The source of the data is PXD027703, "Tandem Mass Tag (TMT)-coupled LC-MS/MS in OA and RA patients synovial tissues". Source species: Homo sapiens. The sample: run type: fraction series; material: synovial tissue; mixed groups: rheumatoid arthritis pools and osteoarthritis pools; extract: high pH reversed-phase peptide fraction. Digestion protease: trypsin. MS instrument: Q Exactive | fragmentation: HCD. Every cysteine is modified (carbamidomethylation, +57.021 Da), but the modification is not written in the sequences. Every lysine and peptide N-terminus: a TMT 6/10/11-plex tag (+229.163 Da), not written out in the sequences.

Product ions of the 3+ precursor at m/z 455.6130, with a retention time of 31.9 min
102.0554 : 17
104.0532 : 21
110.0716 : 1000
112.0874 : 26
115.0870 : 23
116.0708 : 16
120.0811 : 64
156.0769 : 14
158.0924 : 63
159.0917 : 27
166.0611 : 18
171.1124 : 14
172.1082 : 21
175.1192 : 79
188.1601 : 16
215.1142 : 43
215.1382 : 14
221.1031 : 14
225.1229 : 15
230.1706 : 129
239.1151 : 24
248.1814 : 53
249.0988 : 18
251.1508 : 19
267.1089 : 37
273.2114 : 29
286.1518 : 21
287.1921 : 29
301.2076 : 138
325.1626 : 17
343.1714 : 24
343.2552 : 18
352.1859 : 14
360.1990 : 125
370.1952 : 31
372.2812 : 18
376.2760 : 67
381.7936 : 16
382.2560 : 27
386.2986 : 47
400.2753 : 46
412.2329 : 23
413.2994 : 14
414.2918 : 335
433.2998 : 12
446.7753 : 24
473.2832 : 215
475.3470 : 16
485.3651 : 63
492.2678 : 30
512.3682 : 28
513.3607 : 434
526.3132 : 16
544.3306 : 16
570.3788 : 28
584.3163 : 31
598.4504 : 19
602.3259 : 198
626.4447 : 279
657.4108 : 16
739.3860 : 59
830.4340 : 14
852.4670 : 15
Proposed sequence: ALVLHELGAGR (prob. 0.99)
Molecular formula: C58[13C]4H106N17[15N]O16 | Calculated mass: 1363.8139 Da | Precursor error: +2.4 ppm | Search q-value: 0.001 | Source protein: Thymidine phosphorylase (TYMP, P19971) | Position in protein: 398-408 | Organism: Homo sapiens
Peak annotations:
| m/z | ion |
|---|---|
| 102.0554 | immonium E |
| 110.0716 | immonium H |
| 112.0874 | immonium R-NH3 |
| 158.0924 | y1-NH3 |
| 171.1124 | int LG |
| 175.1192 | y1 |
| 215.1142 | y2-NH3 |
| 230.1706 | intact tag |
| 239.1151 | int HE-CO |
| 249.0988 | int HE-H2O |
| 251.1508 | int LH |
| 267.1089 | int HE |
| 273.2114 | a1 |
| 286.1518 | y3-NH3 |
| 301.2076 | b1 |
| 343.1714 | y4-NH3 |
| 360.1990 | y4 |
| 370.1952 | y7²⁺ |
| 382.2560 | b5²⁺ |
| 386.2986 | a2 |
| 414.2918 | b2 |
| 446.7753 | b6²⁺ |
| 473.2832 | y5 |
| 485.3651 | a3 |
| 513.3607 | b3 |
| 584.3163 | y6-H2O |
| 598.4504 | a4 |
| 602.3259 | y6 |
| 626.4447 | b4 |
| 739.3860 | y7 |
| 852.4670 | y8 |